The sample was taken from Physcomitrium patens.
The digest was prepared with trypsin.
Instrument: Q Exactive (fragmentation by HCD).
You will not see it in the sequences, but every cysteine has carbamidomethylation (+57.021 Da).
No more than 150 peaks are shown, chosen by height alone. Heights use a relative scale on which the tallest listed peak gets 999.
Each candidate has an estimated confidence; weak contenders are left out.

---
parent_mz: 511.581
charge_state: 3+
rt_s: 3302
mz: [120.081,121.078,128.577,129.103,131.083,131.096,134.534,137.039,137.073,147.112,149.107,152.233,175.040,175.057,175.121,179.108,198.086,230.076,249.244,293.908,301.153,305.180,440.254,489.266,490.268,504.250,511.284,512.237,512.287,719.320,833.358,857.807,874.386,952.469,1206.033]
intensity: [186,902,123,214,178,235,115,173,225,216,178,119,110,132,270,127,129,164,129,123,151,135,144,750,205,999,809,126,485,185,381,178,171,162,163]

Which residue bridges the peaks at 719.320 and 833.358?
A difference of 114.038 is observed; it matches asparagine (N), residue mass 114.043.

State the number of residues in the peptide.
Peptide length = 14 residues.

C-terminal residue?
Lysine, symbol K.

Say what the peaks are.
* 147.11 = y(1) +K
* 305.18 = y(3) +AS
* 489.27 = y(5) +PS
* 719.32 = y(7) +DD
* 833.36 = y(8) +N
* 504.25 = b(4)
* 301.15 = b(5)^2 +P
* 129.10 = y(1)-H2O
* 490.27 = y(5) M+1

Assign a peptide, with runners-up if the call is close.
KM(ox)DIPVNDDPSASK
Estimated confidence: 99%
Could also be: none

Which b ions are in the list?
b4 and b5.